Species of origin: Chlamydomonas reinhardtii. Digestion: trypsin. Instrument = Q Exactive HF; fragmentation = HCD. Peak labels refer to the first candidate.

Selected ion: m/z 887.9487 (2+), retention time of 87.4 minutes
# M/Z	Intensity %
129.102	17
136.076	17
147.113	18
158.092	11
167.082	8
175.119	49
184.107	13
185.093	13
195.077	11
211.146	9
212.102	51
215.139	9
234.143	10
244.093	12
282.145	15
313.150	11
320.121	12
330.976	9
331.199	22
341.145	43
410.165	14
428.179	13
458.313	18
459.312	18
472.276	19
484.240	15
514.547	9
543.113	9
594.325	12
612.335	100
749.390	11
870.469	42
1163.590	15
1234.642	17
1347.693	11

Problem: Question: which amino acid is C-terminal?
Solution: K, that is, lysine.

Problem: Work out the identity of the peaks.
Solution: 147.113 = y1+ +K, 234.143 = y2+ +S, 331.199 = y3+ +P, 612.335 = y6+ +PPS, 749.390 = y7+ +H, 1163.590 = y11+, 1234.642 = y12+ +A, 1347.693 = y13+ +L, 212.102 = b2+ +PN, 341.145 = b3+ +E, 428.179 = b4+ +S, 129.102 = y1-H2O+, 594.325 = y6-H2O+, 195.077 = b2-NH3+, 410.165 = b4-H2O+, 184.107 = a2+, 313.150 = a3+, 167.082 = int(PS-H2O), 185.093 = int(PS), 244.093 = int(NE), 282.145 = int(PPS)

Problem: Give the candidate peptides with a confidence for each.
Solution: PNESLAPMSVHPPSPSK (0.99)